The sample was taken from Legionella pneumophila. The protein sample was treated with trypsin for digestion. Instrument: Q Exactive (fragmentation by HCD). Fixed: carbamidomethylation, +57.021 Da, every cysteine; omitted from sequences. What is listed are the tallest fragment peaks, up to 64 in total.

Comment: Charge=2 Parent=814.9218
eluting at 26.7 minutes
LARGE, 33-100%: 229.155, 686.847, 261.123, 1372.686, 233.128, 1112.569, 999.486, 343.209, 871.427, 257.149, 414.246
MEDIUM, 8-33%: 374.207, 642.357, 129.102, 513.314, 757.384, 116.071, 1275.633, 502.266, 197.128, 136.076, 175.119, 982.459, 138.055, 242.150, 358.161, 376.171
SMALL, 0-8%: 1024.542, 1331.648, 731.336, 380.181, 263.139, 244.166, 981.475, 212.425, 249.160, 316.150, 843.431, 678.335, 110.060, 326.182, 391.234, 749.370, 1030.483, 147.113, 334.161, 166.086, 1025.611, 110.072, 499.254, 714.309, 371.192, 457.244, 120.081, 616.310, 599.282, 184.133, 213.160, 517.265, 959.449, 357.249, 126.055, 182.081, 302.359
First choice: IE(me)PYLQNDEVAPAR [good]
PTMs: methylation on E2 | Formula: C72H113N19O24 | Neutral mass: 1627.829 Da
Annotation: {"175.119": "y1", "343.209": "y3", "414.246": "y4", "513.314": "y5", "642.357": "y6", "757.384": "y7", "871.427": "y8", "999.486": "y9", "1112.569": "y10", "1275.633": "y11", "1372.686": "y12", "686.847": "y12²⁺", "257.149": "b2", "517.265": "b4", "326.182": "y3-NH3", "981.475": "y9-H2O", "982.459": "y9-NH3", "678.335": "y12-NH3²⁺", "749.370": "y13-H2O²⁺", "499.254": "b4-H2O", "229.155": "a2", "233.128": "int(PY-CO)", "242.150": "int(LQ)", "261.123": "int(PY)", "374.207": "int(PYL)", "502.266": "int(PYLQ)", "616.310": "int(PYLQN)", "731.336": "int(PYLQND)", "136.076": "Imm-Y"}